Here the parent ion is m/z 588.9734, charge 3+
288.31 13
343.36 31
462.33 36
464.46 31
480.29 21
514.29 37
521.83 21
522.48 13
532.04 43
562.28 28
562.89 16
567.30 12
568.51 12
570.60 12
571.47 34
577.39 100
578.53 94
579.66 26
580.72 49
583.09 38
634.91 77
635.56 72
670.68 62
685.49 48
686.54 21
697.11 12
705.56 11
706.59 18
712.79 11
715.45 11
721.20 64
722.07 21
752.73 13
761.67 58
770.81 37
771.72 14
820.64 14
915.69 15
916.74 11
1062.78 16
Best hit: QPVTALIDGNAPEFHR (confident)
Modifications: none | Monoisotopic mass: 1763.8955 Da | Precursor error: +1.6 ppm | Explained intensity: 43% | Bonds covered: 7 of 15 | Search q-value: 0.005 | Stretches of unproven order: Q1-P2, G9-A11, P12-R16
Annotated peaks: y5^2 (343.36) | y8^2 (464.46) | b5-NH3 (480.29) | y14^3 (514.29) | y9^2 (521.83) | b11-H2O^2 (532.04) | precursor-H2O^3 (583.09) | y11^2 (634.91) | y12^2 (670.68) | y5 (685.49) | y5 M+1 (686.54) | b7-H2O (705.56) | y13^2 (721.20) | y14^2 (770.81)

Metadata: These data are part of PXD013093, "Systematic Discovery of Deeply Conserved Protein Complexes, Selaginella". The sample comes from Selaginella moellendorffii. Sample conditions: run type: fraction series; material: green tissue; extract: native protein extract, size exclusion chromatography; fraction: SEC fraction 05. Protease used: trypsin. The mass spectrometer used for acquisition was Orbitrap Fusion Lumos. Expect fragment mass errors of up to 0.5 m/z.